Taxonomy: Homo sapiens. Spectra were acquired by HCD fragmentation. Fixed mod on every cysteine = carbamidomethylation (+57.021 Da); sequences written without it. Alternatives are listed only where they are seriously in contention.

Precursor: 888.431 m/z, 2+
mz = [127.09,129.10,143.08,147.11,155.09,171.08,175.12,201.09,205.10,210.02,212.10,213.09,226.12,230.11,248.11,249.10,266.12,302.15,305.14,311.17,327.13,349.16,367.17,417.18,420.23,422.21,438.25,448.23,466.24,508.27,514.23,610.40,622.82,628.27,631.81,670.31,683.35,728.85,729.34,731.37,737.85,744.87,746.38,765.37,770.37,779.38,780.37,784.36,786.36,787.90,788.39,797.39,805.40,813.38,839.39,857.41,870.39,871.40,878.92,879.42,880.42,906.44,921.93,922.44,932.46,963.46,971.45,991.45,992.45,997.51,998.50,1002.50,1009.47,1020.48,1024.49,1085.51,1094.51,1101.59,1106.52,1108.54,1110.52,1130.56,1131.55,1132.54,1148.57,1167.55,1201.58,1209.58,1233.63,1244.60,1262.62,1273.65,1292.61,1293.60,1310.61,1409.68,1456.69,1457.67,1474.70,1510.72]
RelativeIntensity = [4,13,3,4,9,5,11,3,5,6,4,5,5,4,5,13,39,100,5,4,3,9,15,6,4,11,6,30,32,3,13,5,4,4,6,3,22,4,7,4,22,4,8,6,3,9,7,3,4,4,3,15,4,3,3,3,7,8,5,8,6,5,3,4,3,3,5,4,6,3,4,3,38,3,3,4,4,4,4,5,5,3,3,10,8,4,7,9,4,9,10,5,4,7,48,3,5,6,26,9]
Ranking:
#1 HQTVPQNTGGKNPDPW | 99%
Mods: none
Molecular formula: C77H114N24O25
Calculated mass: 1774.8387 Da
Matched intensity: 58%
Backbone bonds with an ion: 12 of 15
From protein: Serotransferrin (TF, P02787)
Precursor neutral mass: 1774.847 Da
Order not fixed by the main ion series: H1-Q2, P5-N7
Identified fragments: 302.15 [y2], 1310.61 [y12], 266.12 [b2], 466.24 [b4], 448.23 [b4-H2O], 1474.70 [b14], 737.85 [b14++], 367.17 [b3], 514.23 [y4], 249.10 [b2-NH3], 1262.62 [b12], 1244.60 [b12-H2O], 349.16 [b3-H2O], 1510.72 [y14], 1148.57 [b11], 879.42 [p-H2O++], 729.34 [b14-NH3++], 1457.67 [b14-NH3], 631.81 [b12++], 417.18 [y3], 438.25 [a4], 205.10 [y1], 226.12 [int(PQ)], 906.44 [b8], 1456.69 [b14-H2O], 248.11 [b2-H2O], 213.09 [int(PD)], 971.45 [y9], 628.27 [y5], 805.40 [b7], 230.11 [int(QT)], 212.10 [int(NP)], 728.85 [b14-H2O++], 1292.61 [y12-H2O], 327.13 [int(NPD)], 1409.68 [y13], 1130.56 [b11-H2O], 963.46 [b9], 813.38 [y7], 1020.48 [b10], 1131.55 [b11-NH3]